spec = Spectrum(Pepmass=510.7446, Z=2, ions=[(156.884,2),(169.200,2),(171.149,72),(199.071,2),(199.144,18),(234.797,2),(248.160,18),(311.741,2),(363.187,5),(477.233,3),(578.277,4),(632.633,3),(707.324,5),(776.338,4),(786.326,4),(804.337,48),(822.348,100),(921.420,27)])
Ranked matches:
1) VVNMEWDK, 35%
Precursor neutral mass: 1019.475 Da
Labelled peaks:
a2: 171.149
b2: 199.144
y6-H2O: 804.337
y6: 822.348
y7: 921.420

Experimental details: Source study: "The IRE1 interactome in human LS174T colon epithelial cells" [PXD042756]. Derived from Homo sapiens. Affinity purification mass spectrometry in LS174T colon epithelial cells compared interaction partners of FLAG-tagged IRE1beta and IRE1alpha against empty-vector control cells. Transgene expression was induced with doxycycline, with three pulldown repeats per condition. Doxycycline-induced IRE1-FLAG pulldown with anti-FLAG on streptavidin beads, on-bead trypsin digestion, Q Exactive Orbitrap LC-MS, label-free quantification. Experimental condition: strain: LS174T; material: colon epithelial cell line. Enzyme used for proteolysis: trypsin. Analysis was carried out on Q Exactive. Where isotope peaks gave a fragment's charge, it was converted to its singly charged m/z.